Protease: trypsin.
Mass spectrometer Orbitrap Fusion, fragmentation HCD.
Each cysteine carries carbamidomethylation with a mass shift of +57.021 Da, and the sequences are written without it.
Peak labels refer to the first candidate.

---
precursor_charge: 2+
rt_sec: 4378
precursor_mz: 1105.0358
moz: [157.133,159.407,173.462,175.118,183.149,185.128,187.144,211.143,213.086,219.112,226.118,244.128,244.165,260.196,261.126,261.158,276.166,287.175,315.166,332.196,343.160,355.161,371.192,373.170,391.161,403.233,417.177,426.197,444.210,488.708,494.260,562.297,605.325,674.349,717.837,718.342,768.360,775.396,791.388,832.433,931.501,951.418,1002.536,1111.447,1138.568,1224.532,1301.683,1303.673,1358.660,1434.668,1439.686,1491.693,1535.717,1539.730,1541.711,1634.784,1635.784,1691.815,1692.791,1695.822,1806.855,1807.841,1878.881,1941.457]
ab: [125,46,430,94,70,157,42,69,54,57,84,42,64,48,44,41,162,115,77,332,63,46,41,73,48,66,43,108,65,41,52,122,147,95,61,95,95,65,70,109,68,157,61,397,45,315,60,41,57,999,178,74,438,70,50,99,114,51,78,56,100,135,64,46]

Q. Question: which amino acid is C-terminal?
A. Arginine [R].

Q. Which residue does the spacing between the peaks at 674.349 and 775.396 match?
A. Gap of 101.047 observed, consistent with residue mass 101.048 for threonine (T).

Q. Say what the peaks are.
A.
* 157.133 = a2
* 175.118 = y1
* 183.149 = internal PI-CO
* 185.128 = b2
* 211.143 = internal PI
* 219.112 = internal FA
* 261.158 = internal LF
* 276.166 = y2
* 332.196 = b3
* 343.160 = internal AN[Deamidated]GV
* 373.170 = internal N[Deamidated]GVT
* 391.161 = internal FAN[Deamidated]G
* 403.233 = b4
* 605.325 = y5
* 674.349 = b7
* 717.837 = y12 2+
* 718.342 = y12 2+ 13C
* 768.360 = y13 2+
* 775.396 = b8
* 791.388 = y7
* 951.418 = y8
* 1111.447 = y9
* 1224.532 = y10
* 1434.668 = y12
* 1535.717 = y13
* 1634.784 = y14
* 1635.784 = y14 13C
* 1691.815 = y15

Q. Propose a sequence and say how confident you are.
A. ALFAN[Deamidated]GVTPIICCGESLETR
Est. probability: 95%
Other candidates: none

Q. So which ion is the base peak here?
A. Ion y12 is the peak at m/z 1434.668: the last 12 residues (PIICCGESLETR), charge 1+.